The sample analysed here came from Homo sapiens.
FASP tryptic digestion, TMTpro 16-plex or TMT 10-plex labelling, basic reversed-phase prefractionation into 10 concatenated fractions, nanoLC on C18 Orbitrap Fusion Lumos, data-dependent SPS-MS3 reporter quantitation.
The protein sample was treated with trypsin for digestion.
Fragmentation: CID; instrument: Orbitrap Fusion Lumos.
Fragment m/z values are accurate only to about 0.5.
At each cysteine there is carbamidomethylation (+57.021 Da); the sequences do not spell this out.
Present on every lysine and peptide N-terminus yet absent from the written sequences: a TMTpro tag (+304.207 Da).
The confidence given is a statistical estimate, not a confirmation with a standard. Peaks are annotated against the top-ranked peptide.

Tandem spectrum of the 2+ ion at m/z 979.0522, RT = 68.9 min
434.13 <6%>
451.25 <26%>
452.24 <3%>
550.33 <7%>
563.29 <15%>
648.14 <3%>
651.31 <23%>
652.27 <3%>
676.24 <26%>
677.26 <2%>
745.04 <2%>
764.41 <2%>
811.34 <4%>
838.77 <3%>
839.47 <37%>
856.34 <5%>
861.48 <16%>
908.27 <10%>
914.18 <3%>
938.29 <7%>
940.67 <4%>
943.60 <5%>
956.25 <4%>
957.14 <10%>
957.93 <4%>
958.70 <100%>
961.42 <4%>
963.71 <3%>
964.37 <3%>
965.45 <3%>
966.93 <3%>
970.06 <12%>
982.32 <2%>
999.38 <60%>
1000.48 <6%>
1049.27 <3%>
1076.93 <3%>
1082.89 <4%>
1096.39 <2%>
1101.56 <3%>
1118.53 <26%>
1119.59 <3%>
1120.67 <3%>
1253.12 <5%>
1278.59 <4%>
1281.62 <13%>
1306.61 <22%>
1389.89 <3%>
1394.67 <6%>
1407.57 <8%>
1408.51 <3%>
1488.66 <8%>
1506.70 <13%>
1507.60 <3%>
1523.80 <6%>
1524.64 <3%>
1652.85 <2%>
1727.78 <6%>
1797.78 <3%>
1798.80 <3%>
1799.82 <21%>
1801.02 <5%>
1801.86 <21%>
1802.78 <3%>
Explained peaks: 451.25 y1, 550.33 y2, 651.31 y3, 764.41 y4, 861.48 y5, 958.70 y6, 1118.53 y7, 1281.62 y8, 1394.67 y9, 1523.80 y10, 563.29 b2, 676.24 b3, 839.47 b4, 999.38 b5, 1096.39 b6, 1306.61 b8, 1407.57 b9, 1506.70 b10, 940.67 y6-H2O, 1101.56 y7-NH3, 1488.66 b10-H2O, 811.34 a4, 1278.59 a8, 970.06 precursor-H2O²⁺, 452.24 y1 iso1, 652.27 y3 iso1, 677.26 b3 iso1, 1000.48 b5 iso1, 1119.59 y7 iso1, 1408.51 b9 iso1, 1507.60 b10 iso1, 1524.64 y10 iso1
Putative peptide: EELYCPPITVK
How sure: 0.99
Mods: only the fixed ones
Formula: C77[13C]14H147N15[15N]4O25S
Cleavages seen: 10 of 10
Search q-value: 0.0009
Taxon: Homo sapiens
Neutral mass: 1956.090 Da
Order not fixed by the main ion series: none